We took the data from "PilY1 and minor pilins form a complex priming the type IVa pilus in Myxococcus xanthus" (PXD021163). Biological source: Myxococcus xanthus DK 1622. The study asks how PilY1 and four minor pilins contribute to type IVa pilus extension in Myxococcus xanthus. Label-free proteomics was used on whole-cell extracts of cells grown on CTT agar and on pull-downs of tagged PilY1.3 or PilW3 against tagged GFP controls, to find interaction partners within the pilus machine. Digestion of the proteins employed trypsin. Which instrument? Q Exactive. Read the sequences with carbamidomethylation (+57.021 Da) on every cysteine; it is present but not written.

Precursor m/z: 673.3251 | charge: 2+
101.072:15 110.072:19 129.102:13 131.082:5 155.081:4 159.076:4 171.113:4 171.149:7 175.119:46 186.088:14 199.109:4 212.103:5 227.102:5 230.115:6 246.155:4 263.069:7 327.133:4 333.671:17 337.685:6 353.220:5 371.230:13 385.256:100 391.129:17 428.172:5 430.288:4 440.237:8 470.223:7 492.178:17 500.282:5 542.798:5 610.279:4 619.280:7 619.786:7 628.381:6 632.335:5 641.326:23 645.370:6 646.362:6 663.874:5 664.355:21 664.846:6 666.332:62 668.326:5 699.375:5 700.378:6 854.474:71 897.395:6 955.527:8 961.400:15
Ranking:
1. M[Oxidation]DQTPEKDPLR: 99%
Modifications: oxidation on M1
Chemical formula: C55H92N16O21S
Calculated monoisotopic mass: 1344.6344 Da
Matched intensity: 57%
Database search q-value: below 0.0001
Species: Myxococcus xanthus
Fragment assignments: y3 = 385.256, y7 = 854.474, y1 = 175.119, precursor-CH4SO(2+) = 641.326, b3 = 391.129, b4 = 492.178, b8 = 961.400, imm Q = 101.072, y8 = 955.527, b2 = 263.069, internal PEKD = 470.223, internal QT = 230.115, b8-CH4SO = 897.395, y5 = 628.381, y4 = 500.282, internal PE = 227.102, internal QT-H2O = 212.103, internal TP = 199.109, b3-CH4SO = 327.133, internal TP-CO = 171.113